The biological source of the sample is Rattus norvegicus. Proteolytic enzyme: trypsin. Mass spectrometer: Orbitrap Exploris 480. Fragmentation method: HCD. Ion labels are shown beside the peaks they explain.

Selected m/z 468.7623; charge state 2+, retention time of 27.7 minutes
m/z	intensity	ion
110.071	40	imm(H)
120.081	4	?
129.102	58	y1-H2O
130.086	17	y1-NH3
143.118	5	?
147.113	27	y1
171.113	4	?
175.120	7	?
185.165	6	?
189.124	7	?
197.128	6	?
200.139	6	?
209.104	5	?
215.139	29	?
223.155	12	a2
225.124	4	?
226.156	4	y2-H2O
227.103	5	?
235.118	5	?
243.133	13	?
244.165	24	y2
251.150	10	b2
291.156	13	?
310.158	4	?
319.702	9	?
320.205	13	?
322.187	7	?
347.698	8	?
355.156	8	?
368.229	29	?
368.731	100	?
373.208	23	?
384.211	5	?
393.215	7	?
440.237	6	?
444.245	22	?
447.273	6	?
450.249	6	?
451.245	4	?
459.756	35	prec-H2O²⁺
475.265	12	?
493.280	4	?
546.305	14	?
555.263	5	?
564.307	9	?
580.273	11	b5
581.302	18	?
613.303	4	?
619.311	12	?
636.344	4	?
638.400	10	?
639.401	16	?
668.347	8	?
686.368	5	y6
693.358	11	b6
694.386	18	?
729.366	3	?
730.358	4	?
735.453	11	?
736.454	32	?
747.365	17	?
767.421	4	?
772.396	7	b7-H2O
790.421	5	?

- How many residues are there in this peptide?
  8 residues long.

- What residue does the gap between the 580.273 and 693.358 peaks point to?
  Peak-to-peak difference 113.085; matches leucine or isoleucine (L/I), residue mass 113.084.

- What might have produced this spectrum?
  #1 HIEEALPK [0.98]

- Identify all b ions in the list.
  b2, b5 and b6.